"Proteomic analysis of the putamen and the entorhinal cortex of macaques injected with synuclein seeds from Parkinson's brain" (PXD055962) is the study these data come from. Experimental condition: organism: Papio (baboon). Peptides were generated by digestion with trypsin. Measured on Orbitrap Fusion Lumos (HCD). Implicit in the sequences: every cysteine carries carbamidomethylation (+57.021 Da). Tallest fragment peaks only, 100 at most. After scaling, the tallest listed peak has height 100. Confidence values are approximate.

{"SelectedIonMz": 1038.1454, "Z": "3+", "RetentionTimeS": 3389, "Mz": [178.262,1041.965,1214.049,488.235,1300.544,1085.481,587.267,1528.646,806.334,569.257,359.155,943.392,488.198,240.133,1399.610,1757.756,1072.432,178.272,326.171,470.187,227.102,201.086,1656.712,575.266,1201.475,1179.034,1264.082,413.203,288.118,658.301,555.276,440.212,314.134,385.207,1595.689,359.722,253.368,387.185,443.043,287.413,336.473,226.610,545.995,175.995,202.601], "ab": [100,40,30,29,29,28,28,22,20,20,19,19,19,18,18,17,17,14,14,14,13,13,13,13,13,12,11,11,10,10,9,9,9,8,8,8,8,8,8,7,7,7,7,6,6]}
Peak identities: y4 (488.235); y5 (575.266); y7 (806.334); y8 (943.392); y9 (1072.432); y10 (1201.475); y11 (1300.544); y12 (1399.610); y13 (1528.646); y14 (1656.712); y15 (1757.756); y18^2+ (1041.965); y19^2+ (1085.481); y22^2+ (1214.049); b4 (387.185); b6 (587.267); b3-H2O (240.133); b5-H2O (440.212); b6-H2O (569.257); internal AE (201.086); internal PE (227.102); internal SAE (288.118); internal SPE (314.134); internal PEV (326.171); internal TQE (359.155); internal VSPE (413.203); internal PEVTQ (555.276)
Possible identities:
1. VSAEAEVASVSPEVTQEVVEEHCASPEDK 0.99
Modifications: only the fixed ones
Calculated mass: 3111.4190 Da
Mass error: -1.5 ppm
Share of listed intensity explained: 66%